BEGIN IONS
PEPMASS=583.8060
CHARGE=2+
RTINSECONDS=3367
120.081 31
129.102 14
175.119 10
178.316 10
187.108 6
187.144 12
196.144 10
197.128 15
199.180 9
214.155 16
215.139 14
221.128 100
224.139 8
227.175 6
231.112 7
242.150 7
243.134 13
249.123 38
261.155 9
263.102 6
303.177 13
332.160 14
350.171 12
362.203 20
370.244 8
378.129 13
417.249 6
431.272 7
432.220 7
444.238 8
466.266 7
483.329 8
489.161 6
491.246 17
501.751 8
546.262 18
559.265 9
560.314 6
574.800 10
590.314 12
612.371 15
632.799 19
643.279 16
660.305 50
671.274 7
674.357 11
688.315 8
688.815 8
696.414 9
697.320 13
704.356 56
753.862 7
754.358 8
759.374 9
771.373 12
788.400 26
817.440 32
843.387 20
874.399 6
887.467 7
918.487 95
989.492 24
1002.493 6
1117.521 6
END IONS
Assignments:
120.08,imm(F)
129.10,y1-H2O
187.11,y2-NH3
187.14,internal TI-CO
197.13,internal TI-H2O
215.14,internal TI
221.13,a2
231.11,b2-H2O
249.12,b2
261.16,y3
332.16,b3-H2O
350.17,b3
362.20,y4
491.25,y5
574.80,prec-H2O++
590.31,y6
704.36,y7
817.44,y8
918.49,y9
1002.49,b10-H2O
Ranking: {"TFTINVETGGK": "99%"}
Calculated mass: 1165.5979 Da | Precursor error: -0.4 ppm | Explained intensity: 51% | Backbone bonds with an ion: 7 of 10

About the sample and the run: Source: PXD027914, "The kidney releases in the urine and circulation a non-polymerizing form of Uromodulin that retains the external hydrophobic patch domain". Immunoprecipitation with anti-THP+EHP antibody; urea denaturation, TCEP reduction, chloroacetamide alkylation, PNGase F deglycosylation, trypsin/LysC or chymotrypsin digestion, C18 cleanup; Orbitrap Fusion Lumos (CID or EThcD) or Exploris 480 with FAIMS. Sample conditions: organism: Homo sapiens; method: Orbitrap Fusion Lumos, trypsin digest, EThcD. Proteins were cut into peptides with trypsin. The experiment used HCD for fragmentation.